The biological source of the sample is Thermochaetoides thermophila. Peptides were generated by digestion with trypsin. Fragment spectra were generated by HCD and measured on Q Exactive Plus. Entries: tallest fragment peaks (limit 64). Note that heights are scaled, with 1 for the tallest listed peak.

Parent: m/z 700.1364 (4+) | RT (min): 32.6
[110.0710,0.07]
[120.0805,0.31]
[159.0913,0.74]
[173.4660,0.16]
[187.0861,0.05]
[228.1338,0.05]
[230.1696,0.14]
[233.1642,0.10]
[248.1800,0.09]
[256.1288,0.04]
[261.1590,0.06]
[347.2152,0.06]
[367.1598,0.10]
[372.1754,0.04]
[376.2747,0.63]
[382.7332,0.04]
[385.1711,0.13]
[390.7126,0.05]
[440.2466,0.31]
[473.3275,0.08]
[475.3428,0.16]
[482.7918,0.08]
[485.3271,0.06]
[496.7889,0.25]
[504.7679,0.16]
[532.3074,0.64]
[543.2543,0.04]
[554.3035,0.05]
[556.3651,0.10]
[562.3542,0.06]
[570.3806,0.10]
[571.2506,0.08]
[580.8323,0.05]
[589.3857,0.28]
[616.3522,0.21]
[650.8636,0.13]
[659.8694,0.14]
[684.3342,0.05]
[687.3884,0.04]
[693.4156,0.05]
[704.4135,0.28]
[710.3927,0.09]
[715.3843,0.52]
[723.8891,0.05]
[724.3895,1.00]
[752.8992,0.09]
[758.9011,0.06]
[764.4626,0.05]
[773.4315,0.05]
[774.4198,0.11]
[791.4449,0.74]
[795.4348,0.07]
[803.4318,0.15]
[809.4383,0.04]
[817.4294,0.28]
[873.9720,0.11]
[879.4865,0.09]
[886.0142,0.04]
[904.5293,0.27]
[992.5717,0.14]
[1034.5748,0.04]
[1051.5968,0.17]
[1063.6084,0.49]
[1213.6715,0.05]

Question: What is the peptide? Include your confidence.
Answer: (+229.16)-IAAAHADLAPASEWLFLSDNVK(+229.16)
Match confidence: 0.99

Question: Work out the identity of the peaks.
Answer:
imm H 110.0710
imm F 120.0805
imm W 159.0913
whole tag 230.1696
int LF-CO 233.1642
int PAS 256.1288
int LF 261.1590
b5++ 347.2152
y1 376.2747
b6++ 382.7332
int PASE 385.1711
b7++ 440.2466
y2 475.3428
b3 485.3271
b8++ 496.7889
b9++ 532.3074
b4 556.3651
int PASEW 571.2506
b10++ 580.8323
y3 589.3857
b11++ 616.3522
b12-H2O++ 650.8636
b12++ 659.8694
int PASEWL 684.3342
y4-NH3 687.3884
y4 704.4135
b13-H2O++ 715.3843
b13++ 724.3895
b6 764.4626
y5-H2O 773.4315
y5-NH3 774.4198
y5 791.4449
b14++ 817.4294
b15++ 873.9720
b7 879.4865
y6 904.5293
b8 992.5717
y7-NH3 1034.5748
y7 1051.5968
b9 1063.6084

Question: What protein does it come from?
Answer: Enolase-phosphatase E1 (UTR4, G0S509, Chaetomium thermophilum), residues 173 to 194.

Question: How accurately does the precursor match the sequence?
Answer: Calculated m/z 700.1377 implies an error of -1.8 ppm.